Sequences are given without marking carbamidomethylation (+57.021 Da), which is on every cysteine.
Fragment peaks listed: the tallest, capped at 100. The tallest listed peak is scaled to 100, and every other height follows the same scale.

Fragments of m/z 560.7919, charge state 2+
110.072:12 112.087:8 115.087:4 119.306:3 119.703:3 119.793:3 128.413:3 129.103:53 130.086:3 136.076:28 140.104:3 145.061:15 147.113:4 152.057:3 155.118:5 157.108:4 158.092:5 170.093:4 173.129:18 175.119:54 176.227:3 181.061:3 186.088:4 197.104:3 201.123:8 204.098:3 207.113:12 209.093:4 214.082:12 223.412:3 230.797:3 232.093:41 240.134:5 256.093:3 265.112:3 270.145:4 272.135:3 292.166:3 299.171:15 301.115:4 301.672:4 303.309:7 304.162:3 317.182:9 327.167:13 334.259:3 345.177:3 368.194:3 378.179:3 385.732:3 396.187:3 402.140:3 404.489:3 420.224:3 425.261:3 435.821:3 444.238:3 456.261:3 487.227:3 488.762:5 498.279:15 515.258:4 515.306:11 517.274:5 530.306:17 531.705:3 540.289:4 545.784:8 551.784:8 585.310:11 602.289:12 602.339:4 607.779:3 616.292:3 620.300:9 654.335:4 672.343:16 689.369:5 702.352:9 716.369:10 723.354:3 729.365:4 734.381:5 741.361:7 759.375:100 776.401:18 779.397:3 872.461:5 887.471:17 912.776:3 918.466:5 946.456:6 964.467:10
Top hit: SGSISSSPSRR - near certain, 99%
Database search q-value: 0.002 | Protein match: Delta(14)-sterol reductase LBR (Lbr, Q3U9G9) | Position in protein: 65-75 | Species: Mus musculus | Order not fixed by the main ion series: P8-R10
Identified fragments: 112.087 is imm(R-NH3), 145.061 is b2, 157.108 is y1-H2O, 158.092 is y1-NH3, 173.129 is internal SI-CO, 175.119 is y1, 201.123 is internal SI, 204.098 is a3, 214.082 is b3-H2O, 232.093 is b3, 301.672 is y5++, 317.182 is a4, 327.167 is b4-H2O, 345.177 is b4, 488.762 is y9++, 498.279 is y4-NH3, 515.306 is y4, 517.274 is y10++, 551.784 is precursor-H2O++, 585.310 is y5-NH3, 602.339 is y5, 672.343 is y6-NH3, 689.369 is y6, 759.375 is y7-NH3, 776.401 is y7, 872.461 is y8-NH3, 918.466 is a10, 946.456 is b10

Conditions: Species of origin: Mus musculus. Sample details: strain: C57BL/6J; material: isolated lung alveolar type 2 cells; genotype: wild type (WT/CreERT). Digest: trypsin. Fragmentation: HCD; instrument: Q Exactive HF.